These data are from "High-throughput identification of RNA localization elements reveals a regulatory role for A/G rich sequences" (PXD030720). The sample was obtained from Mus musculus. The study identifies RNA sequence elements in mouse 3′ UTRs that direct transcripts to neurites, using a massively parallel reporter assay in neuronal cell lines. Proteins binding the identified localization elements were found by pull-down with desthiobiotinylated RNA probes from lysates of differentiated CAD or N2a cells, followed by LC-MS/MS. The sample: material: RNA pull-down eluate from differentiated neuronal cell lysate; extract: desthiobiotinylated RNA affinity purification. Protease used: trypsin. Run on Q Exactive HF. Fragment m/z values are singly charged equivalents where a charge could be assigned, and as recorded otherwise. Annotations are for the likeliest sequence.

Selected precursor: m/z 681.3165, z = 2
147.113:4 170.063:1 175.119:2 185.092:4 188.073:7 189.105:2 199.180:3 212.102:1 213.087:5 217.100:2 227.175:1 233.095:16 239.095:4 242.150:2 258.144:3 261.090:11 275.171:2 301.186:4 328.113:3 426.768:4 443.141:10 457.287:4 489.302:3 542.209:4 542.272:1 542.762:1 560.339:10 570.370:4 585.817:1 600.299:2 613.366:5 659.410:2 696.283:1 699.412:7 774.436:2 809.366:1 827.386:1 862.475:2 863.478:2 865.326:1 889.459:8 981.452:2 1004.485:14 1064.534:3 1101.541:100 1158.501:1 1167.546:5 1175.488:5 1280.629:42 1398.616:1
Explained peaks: 147.11 is y1 | 275.17 is y2 | 489.30 is y4 | 560.34 is y5 | 659.41 is y6 | 774.44 is y7 | 889.46 is y8 | 1004.49 is y9 | 1101.54 is y10 | 261.09 is b2 | 258.14 is y2-NH3 | 542.27 is y10-H2O 2+ | 542.76 is y10-NH3 2+ | 233.10 is a2 | 185.09 is internal-PD-CO | 213.09 is internal-PD | 242.15 is internal-LQ | 328.11 is internal-PDD | 443.14 is internal-PDDD | 542.21 is internal-PDDDV
ID: MEPDDDVATLQK [99%]
Modifications: none; Elemental formula: C56H92N14O23S; Error: +0.3 ppm; Bond coverage: 9 of 11; Species: Mus musculus; Measured neutral mass: 1360.618 Da; Order taken from the database: M1-E2, T9-L10